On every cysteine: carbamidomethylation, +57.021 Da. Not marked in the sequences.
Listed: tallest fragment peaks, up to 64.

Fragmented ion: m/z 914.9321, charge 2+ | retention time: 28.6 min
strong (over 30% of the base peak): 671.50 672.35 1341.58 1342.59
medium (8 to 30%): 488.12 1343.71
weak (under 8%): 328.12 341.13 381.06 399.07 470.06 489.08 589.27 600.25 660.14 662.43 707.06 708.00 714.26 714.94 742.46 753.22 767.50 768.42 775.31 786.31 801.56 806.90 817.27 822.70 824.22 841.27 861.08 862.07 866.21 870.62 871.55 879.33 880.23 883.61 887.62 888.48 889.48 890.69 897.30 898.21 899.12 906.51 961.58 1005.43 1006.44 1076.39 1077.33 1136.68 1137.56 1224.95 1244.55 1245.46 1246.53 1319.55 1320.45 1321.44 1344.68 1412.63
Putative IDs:
  EESAAPPAATEGEASAAAAK, 90%
Mods: none | Error: +0.5 ppm | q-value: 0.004 | Precursor neutral mass: 1827.850 Da | Cleavage: one end was not made by the enzyme | Order not fixed by the main ion series: E1-A4, P6-A8, T10-E11, G12-E13, A14-K20
Annotated peaks:
- y15²⁺, 671.50
- y15, 1341.58
- b5, 488.12
- a10, 897.30
- b5-H2O, 470.06
- y12, 1076.39
- b5+i, 489.08
- y11, 1005.43
- b4-H2O, 399.07
- y9, 775.31
- y16, 1412.63
- b8, 753.22
- y7, 589.27

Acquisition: The peptides result from digestion with trypsin. The peptide ions were fragmented by CID. Fragment masses are of low resolution, good to about 0.5 m/z.